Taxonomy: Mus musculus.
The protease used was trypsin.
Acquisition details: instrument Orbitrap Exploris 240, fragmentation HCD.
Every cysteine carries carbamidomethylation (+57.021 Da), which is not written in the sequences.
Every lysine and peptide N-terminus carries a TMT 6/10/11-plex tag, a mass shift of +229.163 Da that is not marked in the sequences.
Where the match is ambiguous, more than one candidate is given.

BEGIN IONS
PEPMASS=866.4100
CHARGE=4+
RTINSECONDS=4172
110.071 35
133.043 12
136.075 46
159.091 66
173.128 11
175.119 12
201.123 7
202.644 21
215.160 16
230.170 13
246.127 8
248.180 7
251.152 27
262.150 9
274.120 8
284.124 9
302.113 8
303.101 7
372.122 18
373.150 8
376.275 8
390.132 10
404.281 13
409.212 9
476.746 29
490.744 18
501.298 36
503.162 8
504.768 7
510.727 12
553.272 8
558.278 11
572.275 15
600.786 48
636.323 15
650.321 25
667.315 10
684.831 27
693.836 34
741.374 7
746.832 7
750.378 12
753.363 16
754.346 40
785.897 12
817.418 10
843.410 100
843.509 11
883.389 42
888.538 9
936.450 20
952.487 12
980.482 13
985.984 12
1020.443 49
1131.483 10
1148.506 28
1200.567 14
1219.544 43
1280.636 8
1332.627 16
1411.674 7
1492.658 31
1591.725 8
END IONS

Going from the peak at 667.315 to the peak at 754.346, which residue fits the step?
The difference is 87.031, which corresponds to serine (S), residue mass 87.032.

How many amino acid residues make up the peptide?
Peptide length = 28 residues.

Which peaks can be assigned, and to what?
175.119 -> y1 | 553.272 -> y4 | 667.315 -> y5 | 754.346 -> y6 | 883.389 -> y7 | 1020.443 -> y8 | 510.727 -> y8^2 | 1148.506 -> y9 | 1219.544 -> y10 | 1332.627 -> y11 | 1492.658 -> y12 | 746.832 -> y12^2 | 1591.725 -> y13 | 501.298 -> b2 | 251.152 -> b2^2 | 817.418 -> b6 | 409.212 -> b6^2 | 980.482 -> b7 | 490.744 -> b7^2 | 572.275 -> b8^2 | 1200.567 -> b9 | 600.786 -> b9^2 | 650.321 -> b10^2 | 693.836 -> b11^2 | 750.378 -> b12^2 | 785.897 -> b13^2 | 843.410 -> b14^2 | 936.450 -> b15^2 | 985.984 -> b16^2 | 1131.483 -> y9-NH3 | 684.831 -> b11-H2O^2 | 741.374 -> b12-H2O^2 | 952.487 -> a7 | 173.128 -> int(SL-CO) | 201.123 -> int(SL) | 246.127 -> int(CL-CO) | 274.120 -> int(CL) | 302.113 -> int(DW) | 373.150 -> int(ADW) | 110.071 -> H immonium | 133.043 -> C(cam) immonium | 136.075 -> Y immonium | 159.091 -> W immonium | 230.170 -> tag ion

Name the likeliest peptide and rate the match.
{"RN[Deamidated]GMAGYYGVSLADWVCLAQHESNYNTR": 0.99}